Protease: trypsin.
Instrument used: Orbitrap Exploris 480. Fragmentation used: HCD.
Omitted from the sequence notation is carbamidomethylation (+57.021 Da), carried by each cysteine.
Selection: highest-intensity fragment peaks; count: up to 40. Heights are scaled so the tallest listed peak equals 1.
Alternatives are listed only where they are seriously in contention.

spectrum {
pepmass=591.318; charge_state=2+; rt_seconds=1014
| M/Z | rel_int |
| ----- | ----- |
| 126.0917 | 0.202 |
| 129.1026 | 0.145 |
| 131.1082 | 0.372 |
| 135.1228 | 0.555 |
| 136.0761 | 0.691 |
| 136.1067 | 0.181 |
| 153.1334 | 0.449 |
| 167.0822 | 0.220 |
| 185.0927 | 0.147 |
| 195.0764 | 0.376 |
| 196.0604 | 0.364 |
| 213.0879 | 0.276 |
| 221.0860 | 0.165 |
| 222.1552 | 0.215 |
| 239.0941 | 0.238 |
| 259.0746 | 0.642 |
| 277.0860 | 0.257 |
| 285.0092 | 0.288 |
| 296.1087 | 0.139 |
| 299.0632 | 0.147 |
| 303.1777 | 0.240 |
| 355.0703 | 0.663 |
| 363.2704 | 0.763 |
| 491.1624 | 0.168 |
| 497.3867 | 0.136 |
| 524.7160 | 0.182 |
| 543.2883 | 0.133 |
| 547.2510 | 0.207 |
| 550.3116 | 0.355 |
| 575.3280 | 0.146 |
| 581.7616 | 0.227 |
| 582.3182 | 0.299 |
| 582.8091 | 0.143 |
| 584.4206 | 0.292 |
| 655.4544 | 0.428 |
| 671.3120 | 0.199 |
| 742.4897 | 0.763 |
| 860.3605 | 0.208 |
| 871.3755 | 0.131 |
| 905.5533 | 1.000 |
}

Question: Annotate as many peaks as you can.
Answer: y(1) +K(+6) at 153.1334; y(3) +PL at 363.2704; y(4) +K(+6) at 497.3867; y(5) +S at 584.4206; y(6) +A at 655.4544; y(7) +S at 742.4897; y(8) +Y at 905.5533; b(2) +EM(ox) at 277.0860; y(1)-H2O at 135.1228; y(1)-NH3 at 136.1067; b(2)-CH4SO at 213.0879; b(2)-H2O at 259.0746; prec-H2O^2+ at 582.3182; prec-NH3^2+ at 582.8091; int SK(+6) at 222.1552; Y immonium at 136.0761

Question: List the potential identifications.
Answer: {"EM(ox)YSASK(+6)PLK(+6)": "99%"}